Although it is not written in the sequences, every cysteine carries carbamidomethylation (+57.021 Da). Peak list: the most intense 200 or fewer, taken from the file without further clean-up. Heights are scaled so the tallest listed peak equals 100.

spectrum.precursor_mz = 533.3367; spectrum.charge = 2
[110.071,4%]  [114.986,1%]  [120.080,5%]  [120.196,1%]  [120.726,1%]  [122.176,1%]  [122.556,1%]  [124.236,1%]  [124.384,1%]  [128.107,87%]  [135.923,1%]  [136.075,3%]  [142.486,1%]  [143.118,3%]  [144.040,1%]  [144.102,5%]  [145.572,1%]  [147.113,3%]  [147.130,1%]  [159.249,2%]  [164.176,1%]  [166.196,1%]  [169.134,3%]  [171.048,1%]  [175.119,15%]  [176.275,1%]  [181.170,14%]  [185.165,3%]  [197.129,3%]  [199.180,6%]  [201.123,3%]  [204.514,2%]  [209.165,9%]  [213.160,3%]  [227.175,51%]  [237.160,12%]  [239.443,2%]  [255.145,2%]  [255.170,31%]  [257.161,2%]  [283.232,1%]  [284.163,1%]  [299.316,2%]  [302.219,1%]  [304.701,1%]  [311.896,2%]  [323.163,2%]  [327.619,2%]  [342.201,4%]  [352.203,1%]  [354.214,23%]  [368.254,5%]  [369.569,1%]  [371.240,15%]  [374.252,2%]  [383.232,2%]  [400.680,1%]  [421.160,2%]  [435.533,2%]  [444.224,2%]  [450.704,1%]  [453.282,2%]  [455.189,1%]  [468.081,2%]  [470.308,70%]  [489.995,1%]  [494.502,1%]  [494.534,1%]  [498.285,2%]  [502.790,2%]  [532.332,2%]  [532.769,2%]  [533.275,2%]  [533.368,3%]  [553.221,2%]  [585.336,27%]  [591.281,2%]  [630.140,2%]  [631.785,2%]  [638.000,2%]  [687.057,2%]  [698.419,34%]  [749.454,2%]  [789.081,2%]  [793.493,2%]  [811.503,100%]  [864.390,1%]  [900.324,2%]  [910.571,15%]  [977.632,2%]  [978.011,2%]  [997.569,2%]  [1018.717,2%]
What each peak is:
y1 +R 175.119
y3 +PV 371.240
y4 +V 470.308
y5 +D 585.336
y6 +L 698.419
y7 +L 811.503
y8 +V 910.571
b2 +(+42.01)-IV 255.170
b3 +L 368.254
y2-NH3 257.161
y3-NH3 354.214
y4-NH3 453.282
y5-H2O++ 284.163
y7-H2O 793.493
b2-H2O 237.160
a1 128.107
a2 227.175
int. VP-CO 169.134
int. VL-CO 185.165
int. VP 197.129
int. VL 213.160
int. LLD 342.201
Assignment: (+42.01)-IVLLDVPVR 99%
Modified residues: acetylation on the N-terminus
Formula: C50H88N12O13
Calculated mass: 1064.6594 Da
Precursor mass error: -0.5 ppm
Protein's organism: Homo sapiens
Observed mass: 1064.659 Da
Order not shown by the fragments: P7-V8

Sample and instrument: The sample was taken from Homo sapiens. The protein sample was treated with trypsin for digestion. Dissociation method: HCD.